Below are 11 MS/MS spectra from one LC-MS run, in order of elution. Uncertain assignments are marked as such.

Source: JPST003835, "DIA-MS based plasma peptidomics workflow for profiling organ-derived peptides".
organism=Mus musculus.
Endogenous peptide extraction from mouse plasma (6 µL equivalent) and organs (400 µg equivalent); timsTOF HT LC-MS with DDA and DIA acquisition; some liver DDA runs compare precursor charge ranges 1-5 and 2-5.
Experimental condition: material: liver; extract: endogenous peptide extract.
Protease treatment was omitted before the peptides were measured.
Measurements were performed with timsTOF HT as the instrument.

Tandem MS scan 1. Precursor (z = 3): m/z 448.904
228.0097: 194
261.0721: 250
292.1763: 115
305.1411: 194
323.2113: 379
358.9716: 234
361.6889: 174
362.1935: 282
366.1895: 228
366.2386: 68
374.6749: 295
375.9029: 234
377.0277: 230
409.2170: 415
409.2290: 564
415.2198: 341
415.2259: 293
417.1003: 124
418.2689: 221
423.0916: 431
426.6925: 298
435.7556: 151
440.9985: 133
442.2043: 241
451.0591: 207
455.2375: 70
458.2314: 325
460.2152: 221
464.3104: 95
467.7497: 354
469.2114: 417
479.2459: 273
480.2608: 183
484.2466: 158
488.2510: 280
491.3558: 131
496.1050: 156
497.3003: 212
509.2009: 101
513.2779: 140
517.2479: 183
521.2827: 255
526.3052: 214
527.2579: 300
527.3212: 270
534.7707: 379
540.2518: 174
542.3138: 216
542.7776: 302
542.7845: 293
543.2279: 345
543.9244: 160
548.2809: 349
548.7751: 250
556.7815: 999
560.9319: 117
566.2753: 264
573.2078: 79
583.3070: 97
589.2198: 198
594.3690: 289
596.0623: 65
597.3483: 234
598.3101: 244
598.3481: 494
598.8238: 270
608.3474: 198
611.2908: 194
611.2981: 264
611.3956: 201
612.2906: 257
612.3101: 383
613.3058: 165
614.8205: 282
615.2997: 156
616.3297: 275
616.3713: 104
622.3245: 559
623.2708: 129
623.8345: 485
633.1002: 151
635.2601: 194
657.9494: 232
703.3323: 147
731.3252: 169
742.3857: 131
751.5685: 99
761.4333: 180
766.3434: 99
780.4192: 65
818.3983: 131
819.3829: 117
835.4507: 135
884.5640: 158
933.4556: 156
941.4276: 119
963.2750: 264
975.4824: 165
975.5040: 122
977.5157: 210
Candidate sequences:
1. RYYQHARHLT (90%)
Peaks accounted for: 292.1763 a2 | 374.6749 b5²⁺ | 455.2375 a3 | 479.2459 b7-H2O²⁺ | 488.2510 b7²⁺ | 526.3052 y4 | 556.7815 b8²⁺ | 597.3483 y5 | 611.2908 b4 | 613.3058 b9²⁺ | 731.3252 b5-NH3 | 819.3829 b6 | 975.4824 b7

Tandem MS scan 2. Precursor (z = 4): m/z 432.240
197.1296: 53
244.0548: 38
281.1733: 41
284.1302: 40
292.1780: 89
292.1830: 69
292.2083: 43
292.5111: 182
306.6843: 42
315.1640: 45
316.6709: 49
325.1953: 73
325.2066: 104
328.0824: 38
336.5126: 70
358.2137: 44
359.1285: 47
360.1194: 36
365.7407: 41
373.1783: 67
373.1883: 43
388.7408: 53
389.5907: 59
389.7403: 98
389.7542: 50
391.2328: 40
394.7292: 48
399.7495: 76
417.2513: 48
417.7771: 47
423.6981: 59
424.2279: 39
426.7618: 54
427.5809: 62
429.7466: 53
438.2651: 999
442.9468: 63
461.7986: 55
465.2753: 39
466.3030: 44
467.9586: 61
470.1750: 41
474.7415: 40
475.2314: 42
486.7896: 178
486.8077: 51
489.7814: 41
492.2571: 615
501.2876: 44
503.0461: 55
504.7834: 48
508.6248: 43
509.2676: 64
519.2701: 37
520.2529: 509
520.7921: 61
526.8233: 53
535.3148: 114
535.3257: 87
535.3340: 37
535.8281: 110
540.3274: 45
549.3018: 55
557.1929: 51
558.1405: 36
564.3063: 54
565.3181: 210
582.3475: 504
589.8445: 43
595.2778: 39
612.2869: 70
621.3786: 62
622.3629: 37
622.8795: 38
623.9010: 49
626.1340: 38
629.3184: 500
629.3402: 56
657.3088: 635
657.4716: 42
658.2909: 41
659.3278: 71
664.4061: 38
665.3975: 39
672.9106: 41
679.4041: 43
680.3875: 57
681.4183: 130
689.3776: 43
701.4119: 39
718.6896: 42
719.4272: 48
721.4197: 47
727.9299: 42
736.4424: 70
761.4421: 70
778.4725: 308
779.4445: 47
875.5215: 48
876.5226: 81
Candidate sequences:
1. RESFHPPPPVPPRGR (99%)
Peaks accounted for: 197.1296 internal-PV | 292.5111 y8³⁺ | 373.1783 b3 | 389.7403 y7²⁺ | 391.2328 internal-PPPV | 429.7466 y8-NH3²⁺ | 438.2651 y8²⁺ | 474.7415 b8²⁺ | 486.7896 y9²⁺ | 492.2571 a4 | 520.2529 b4 | 535.3148 y10²⁺ | 565.3181 y5-NH3 | 582.3475 y5 | 629.3184 a5 | 657.3088 b5 | 681.4183 y6 | 761.4421 y7-NH3 | 778.4725 y7 | 875.5215 y8

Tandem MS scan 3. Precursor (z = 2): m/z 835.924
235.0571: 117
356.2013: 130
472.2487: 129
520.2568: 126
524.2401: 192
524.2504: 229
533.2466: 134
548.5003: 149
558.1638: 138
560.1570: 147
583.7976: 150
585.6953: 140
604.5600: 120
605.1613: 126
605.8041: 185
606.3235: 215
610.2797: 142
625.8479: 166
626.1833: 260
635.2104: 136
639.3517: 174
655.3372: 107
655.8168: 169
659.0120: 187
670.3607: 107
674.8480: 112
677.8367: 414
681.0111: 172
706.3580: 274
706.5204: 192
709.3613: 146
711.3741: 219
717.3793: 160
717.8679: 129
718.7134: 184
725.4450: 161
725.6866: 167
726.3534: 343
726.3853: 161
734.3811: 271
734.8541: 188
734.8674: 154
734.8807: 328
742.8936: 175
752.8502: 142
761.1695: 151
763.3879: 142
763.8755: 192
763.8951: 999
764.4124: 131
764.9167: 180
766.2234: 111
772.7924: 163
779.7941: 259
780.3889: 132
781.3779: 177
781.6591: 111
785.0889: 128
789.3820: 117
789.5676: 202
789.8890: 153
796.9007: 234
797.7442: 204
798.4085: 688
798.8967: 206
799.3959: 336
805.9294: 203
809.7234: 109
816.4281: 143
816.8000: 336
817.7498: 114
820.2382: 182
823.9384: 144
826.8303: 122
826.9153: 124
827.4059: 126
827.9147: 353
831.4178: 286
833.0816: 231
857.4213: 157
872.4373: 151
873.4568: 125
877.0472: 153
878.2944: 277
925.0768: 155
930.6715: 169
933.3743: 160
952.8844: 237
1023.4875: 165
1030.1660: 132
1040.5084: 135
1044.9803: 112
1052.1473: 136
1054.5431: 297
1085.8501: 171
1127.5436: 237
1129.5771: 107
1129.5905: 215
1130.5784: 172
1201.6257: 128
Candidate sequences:
1. GSPQTAKEGPSSLNLQG (99%)
Peaks accounted for: 524.2504 b6-H2O | 670.3607 b7 | 677.8367 b14²⁺ | 706.3580 y14-H2O²⁺ | 734.3811 b15²⁺ | 734.8807 b15²⁺+i | 763.8951 y15²⁺ | 781.3779 b8-H2O | 789.8890 b16-NH3²⁺ | 798.4085 b16²⁺ | 798.8967 y16-NH3²⁺ | 799.3959 b8 | 826.9153 precursor-H2O²⁺ | 827.4059 precursor-NH3²⁺ | 872.4373 y9 | 1023.4875 b11-NH3 | 1040.5084 b11 | 1127.5436 b12 | 1129.5905 y11

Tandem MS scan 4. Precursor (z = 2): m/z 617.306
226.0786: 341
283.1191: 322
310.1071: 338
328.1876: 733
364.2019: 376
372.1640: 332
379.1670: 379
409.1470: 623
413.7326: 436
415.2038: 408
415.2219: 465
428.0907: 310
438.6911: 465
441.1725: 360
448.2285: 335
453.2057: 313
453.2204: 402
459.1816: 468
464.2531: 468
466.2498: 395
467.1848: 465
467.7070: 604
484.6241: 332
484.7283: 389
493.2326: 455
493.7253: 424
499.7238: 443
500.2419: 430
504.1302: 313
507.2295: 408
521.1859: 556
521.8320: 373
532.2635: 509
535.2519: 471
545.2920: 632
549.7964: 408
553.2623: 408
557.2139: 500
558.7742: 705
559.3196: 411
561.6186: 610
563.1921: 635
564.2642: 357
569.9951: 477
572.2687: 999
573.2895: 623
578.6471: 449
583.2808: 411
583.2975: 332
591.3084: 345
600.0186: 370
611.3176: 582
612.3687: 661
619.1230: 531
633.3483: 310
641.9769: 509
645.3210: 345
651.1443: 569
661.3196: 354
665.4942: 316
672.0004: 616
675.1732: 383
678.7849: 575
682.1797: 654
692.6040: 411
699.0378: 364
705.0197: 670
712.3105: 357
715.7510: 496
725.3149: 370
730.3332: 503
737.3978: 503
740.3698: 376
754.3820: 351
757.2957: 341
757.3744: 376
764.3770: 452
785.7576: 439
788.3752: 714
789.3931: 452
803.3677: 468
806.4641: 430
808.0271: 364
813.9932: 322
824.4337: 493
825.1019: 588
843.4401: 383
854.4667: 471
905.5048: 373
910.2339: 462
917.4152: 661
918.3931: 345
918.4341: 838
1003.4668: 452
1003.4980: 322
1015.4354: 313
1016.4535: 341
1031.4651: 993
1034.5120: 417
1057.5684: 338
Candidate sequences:
1. IDVSGTSQENIA (90%)
Peaks accounted for: 328.1876 b3 | 415.2219 b4 | 545.2920 a6 | 573.2895 b6 | 661.3196 y6 | 788.3752 b8 | 917.4152 b9 | 1003.4668 a10 | 1031.4651 b10

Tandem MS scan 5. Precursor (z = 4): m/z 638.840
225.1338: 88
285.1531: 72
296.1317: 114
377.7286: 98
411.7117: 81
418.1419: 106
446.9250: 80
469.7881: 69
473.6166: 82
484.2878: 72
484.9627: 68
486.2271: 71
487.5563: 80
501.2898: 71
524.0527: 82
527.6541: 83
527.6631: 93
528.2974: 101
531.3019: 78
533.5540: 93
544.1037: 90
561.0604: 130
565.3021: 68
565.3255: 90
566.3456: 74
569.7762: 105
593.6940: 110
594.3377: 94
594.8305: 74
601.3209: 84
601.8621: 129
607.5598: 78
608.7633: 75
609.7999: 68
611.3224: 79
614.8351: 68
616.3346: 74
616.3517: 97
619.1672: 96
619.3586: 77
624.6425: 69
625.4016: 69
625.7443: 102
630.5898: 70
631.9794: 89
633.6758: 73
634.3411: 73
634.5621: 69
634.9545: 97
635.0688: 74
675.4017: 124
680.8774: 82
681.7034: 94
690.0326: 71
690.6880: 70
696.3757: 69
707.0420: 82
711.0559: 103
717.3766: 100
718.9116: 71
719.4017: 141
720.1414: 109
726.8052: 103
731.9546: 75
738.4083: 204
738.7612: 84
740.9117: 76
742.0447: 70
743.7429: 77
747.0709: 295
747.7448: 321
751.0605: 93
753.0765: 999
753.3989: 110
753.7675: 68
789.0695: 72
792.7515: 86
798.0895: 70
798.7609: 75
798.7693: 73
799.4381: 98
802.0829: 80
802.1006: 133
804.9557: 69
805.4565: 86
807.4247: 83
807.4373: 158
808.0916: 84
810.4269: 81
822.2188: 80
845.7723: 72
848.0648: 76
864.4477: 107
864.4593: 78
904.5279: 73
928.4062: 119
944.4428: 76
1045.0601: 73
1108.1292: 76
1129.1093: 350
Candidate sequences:
1. AVNKVIKSYAKFSATPRYMTYN (90%)
Peaks accounted for: 285.1531 b3 | 601.8621 b11²⁺ | 625.4016 b6 | 634.3411 precursor-H2O⁴⁺ | 675.4017 b12²⁺ | 718.9116 b13²⁺ | 719.4017 b19³⁺ | 753.0765 b20³⁺ | 804.9557 b15²⁺ | 805.4565 b15²⁺+i | 807.4373 b21³⁺ | 944.4428 y7 | 1129.1093 b20²⁺

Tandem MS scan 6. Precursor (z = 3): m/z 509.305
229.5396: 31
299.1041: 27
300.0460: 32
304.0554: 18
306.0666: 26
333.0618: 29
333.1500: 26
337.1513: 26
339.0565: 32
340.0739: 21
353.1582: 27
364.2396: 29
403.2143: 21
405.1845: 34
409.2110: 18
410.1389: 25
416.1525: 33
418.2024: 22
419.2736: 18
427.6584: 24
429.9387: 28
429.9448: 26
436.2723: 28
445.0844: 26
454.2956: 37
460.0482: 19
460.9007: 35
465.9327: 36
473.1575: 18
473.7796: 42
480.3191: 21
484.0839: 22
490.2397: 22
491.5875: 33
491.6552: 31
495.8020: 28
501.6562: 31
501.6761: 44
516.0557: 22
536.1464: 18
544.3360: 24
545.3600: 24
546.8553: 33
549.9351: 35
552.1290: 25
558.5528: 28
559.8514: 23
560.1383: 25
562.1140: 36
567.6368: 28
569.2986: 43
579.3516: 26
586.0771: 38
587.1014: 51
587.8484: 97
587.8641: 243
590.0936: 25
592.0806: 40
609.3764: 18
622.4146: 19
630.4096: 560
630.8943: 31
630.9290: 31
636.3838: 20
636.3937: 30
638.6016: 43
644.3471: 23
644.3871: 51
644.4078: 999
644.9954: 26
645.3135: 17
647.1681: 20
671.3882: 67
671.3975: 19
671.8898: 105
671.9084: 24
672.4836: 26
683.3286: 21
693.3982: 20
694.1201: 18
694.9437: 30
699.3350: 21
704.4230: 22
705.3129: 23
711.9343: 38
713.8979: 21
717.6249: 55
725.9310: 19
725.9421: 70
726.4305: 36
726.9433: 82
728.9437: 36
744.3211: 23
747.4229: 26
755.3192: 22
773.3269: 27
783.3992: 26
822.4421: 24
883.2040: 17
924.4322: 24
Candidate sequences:
1. AILRHLGRSLGLYG (90%)
Peaks accounted for: 403.2143 y8-NH3²⁺ | 409.2110 y4 | 579.3516 b11-NH3²⁺ | 587.8641 b11²⁺ | 644.4078 b12²⁺ | 671.3882 y12²⁺ | 671.8898 y12²⁺+i | 725.9310 b13²⁺ | 747.4229 y7-H2O | 822.4421 y8

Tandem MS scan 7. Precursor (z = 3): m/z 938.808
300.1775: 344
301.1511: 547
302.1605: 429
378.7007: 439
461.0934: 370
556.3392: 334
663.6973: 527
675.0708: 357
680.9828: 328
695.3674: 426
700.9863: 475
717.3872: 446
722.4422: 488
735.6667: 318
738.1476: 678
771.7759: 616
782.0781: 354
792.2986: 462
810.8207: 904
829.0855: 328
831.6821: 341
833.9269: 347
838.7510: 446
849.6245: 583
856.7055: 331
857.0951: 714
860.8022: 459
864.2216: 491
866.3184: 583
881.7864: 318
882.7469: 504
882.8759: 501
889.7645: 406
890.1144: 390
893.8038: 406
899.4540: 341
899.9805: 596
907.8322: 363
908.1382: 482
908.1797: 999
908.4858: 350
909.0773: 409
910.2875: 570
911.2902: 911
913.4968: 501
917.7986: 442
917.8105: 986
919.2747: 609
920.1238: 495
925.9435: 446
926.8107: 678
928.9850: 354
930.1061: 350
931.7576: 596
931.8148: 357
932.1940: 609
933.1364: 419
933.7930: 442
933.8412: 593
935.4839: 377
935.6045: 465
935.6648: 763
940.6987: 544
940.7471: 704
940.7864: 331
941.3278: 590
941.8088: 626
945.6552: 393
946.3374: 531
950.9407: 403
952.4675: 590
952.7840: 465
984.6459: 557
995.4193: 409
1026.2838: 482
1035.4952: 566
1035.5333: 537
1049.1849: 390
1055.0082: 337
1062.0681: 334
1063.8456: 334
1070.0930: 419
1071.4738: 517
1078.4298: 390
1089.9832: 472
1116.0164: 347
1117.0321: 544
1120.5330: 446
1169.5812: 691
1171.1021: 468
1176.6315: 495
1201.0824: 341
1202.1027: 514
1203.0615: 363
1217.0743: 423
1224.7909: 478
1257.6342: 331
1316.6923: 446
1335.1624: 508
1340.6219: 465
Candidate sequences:
1. ATQIGIEWNM[Oxidation]SPVGRVTPKEWRDQ (60%)
Peaks accounted for: 301.1511 b3 | 695.3674 b7-H2O | 838.7510 y21³⁺ | 899.4540 b8 | 928.9850 b17²⁺ | 933.1364 precursor-NH3³⁺ | 1116.0164 y18²⁺ | 1201.0824 y20²⁺ | 1257.6342 y21²⁺

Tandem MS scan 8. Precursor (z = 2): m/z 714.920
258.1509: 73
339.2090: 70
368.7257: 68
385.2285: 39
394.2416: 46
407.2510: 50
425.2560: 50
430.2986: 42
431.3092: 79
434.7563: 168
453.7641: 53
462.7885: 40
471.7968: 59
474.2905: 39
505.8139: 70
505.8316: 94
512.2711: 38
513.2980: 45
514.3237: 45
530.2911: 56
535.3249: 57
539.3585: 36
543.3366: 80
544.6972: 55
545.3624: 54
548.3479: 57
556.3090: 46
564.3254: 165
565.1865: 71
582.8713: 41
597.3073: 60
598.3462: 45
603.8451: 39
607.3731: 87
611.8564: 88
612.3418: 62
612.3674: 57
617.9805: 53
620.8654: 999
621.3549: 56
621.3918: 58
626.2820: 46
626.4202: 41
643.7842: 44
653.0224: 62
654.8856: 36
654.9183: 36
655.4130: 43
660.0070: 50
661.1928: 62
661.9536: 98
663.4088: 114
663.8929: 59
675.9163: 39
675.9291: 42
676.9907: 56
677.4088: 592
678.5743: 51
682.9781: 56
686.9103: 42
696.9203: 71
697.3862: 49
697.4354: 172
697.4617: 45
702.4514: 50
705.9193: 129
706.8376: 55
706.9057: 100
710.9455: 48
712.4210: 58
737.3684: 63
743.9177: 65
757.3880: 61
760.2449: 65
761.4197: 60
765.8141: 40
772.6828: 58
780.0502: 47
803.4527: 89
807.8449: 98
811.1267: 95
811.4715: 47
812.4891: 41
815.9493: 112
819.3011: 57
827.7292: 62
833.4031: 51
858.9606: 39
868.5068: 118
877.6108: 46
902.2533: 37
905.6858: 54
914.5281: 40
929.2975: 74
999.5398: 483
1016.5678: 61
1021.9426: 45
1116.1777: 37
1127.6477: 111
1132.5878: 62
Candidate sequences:
1. AVRSVLANGMKLLG (99%)
Peaks accounted for: 430.2986 y4 | 434.7563 b9²⁺ | 564.3254 b11²⁺ | 611.8564 b12-H2O²⁺ | 612.3418 b12-NH3²⁺ | 620.8654 b12²⁺ | 621.3549 y12-NH3²⁺ | 677.4088 b13²⁺ | 697.4354 b7 | 705.9193 precursor-H2O²⁺ | 803.4527 y8 | 811.4715 b8 | 868.5068 b9 | 999.5398 b10 | 1127.6477 b11

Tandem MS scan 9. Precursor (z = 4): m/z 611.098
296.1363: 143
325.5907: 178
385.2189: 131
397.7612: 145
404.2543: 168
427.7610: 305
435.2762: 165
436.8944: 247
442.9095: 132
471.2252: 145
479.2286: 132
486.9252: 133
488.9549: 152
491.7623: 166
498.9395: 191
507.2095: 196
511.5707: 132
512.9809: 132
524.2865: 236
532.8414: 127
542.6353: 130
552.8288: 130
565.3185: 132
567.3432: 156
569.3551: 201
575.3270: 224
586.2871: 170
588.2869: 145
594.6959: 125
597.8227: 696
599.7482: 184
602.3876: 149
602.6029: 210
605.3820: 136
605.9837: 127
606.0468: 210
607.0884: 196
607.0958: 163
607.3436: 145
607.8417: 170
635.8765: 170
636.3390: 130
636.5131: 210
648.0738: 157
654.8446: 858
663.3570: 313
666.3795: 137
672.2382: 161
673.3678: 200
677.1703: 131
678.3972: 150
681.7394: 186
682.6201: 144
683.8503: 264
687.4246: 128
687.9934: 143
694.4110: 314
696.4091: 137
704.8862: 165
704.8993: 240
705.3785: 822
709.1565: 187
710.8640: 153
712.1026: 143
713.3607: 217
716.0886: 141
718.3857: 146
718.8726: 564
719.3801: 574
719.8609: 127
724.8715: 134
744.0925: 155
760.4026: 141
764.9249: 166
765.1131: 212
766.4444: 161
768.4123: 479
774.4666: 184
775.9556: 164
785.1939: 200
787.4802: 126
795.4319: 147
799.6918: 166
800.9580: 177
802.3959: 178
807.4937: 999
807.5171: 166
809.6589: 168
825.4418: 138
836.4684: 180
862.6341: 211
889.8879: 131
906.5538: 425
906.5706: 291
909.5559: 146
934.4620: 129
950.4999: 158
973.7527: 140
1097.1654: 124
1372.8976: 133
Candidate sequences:
1. FLARRTNSTFNQVVLKRLFM (90%)
Peaks accounted for: 404.2543 y6²⁺ | 436.8944 b11³⁺ | 524.2865 b9²⁺ | 567.3432 y9²⁺ | 597.8227 b10²⁺ | 654.8446 b11²⁺ | 694.4110 y5 | 718.8726 b12²⁺ | 719.3801 b12²⁺+i | 768.4123 b13²⁺ | 807.4937 y6 | 906.5538 y7

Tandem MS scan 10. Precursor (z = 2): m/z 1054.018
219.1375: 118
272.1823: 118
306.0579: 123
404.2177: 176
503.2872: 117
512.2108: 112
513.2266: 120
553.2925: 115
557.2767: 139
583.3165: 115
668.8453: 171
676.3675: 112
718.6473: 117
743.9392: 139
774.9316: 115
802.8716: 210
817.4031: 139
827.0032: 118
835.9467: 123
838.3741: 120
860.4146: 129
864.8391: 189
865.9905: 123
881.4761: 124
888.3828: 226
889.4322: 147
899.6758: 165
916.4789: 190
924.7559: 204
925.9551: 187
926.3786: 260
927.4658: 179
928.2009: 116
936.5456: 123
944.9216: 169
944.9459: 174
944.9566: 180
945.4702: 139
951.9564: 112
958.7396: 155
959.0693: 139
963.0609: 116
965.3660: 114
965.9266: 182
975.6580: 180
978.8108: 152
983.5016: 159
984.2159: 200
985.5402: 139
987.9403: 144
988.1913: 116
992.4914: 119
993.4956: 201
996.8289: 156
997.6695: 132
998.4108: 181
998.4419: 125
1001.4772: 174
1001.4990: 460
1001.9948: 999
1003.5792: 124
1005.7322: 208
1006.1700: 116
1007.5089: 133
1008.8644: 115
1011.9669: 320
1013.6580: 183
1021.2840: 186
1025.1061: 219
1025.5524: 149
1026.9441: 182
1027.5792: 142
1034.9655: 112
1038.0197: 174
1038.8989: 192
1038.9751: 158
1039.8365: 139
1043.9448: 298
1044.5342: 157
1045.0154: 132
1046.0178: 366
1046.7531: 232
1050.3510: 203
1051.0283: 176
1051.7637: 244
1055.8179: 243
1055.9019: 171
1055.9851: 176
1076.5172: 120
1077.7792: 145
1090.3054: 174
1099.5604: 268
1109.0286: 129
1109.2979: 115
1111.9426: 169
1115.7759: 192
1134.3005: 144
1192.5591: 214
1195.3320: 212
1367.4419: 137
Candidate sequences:
1. GLSPLDNHELDGLDQVGQIS (90%)
Peaks accounted for: 219.1375 y2 | 404.2177 y4 | 503.2872 y5 | 583.3165 b6 | 802.8716 b15²⁺ | 817.4031 b8-NH3 | 916.4789 y9 | 944.9566 b18²⁺ | 992.4914 b19-H2O²⁺ | 1001.4990 b19²⁺ | 1001.9948 b19²⁺+i | 1045.0154 precursor-H2O²⁺ | 1076.5172 b10

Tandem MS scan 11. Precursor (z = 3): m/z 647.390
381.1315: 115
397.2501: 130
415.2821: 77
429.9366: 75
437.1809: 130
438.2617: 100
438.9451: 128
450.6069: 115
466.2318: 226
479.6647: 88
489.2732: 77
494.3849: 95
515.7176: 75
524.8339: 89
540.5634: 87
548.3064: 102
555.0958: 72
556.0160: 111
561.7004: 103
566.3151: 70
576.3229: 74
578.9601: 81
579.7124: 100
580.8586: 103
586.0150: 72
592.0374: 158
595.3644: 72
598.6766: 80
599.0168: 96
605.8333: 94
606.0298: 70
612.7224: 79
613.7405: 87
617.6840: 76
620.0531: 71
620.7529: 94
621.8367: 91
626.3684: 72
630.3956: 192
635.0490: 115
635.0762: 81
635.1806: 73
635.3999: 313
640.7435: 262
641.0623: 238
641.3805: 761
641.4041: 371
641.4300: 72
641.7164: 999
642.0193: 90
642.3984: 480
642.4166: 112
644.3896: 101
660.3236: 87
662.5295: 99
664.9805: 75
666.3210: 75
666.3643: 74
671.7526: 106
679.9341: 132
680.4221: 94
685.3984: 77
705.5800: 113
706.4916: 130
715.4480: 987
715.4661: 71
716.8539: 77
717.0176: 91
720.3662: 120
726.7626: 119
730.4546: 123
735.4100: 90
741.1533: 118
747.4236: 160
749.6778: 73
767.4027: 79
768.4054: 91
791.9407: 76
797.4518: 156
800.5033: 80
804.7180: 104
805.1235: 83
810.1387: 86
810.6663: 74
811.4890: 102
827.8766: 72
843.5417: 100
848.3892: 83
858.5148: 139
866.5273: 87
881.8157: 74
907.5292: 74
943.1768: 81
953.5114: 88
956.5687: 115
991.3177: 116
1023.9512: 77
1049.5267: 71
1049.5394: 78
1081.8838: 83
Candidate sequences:
1. QPDGIAVVGIFLKIGREK (90%)
Peaks accounted for: 489.2732 y4 | 580.8586 y10²⁺ | 630.3956 y11²⁺ | 641.3805 precursor-H2O³⁺ | 641.7164 precursor-NH3³⁺ | 679.9341 y12²⁺ | 715.4480 y13²⁺ | 730.4546 y6 | 800.5033 y15²⁺ | 843.5417 y7